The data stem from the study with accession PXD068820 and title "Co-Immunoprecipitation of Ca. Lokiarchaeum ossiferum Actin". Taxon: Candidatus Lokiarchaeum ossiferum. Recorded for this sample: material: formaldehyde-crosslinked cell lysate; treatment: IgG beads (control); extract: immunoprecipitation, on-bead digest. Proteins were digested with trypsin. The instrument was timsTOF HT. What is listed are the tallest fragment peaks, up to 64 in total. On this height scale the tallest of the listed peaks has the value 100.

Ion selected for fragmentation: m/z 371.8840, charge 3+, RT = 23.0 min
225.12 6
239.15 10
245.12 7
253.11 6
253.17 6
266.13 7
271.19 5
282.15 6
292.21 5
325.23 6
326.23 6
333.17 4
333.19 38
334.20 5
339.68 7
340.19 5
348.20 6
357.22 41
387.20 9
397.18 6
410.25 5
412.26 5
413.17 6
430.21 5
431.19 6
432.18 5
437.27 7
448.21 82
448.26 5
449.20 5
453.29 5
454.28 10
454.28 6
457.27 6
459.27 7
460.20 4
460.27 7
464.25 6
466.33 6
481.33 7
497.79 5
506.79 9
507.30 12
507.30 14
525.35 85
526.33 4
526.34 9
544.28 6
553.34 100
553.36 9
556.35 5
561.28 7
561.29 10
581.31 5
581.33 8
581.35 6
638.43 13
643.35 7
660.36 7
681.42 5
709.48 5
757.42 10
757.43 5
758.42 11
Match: TVRPVIDASR (confident)
Modifications: none
Elemental formula: C47H84N16O15
Mass error: -0.0 ppm
Intensity explained: 47%
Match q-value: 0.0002
Observed mass: 1112.630 Da
Order not fixed by the main ion series: A8-R10
Labelled peaks:
ion	m/z
y3	333.19
y4	448.21
y5	561.29
y6	660.36
y7	757.42
y8 2+	457.27
y9 2+	506.79
b3	357.22
b4	454.28
b5	553.34
y4-H2O	430.21
y4-NH3	431.19
y5-NH3	544.28
y6-NH3	643.35
y8-H2O 2+	448.26
y9-H2O 2+	497.79
b3-NH3	340.19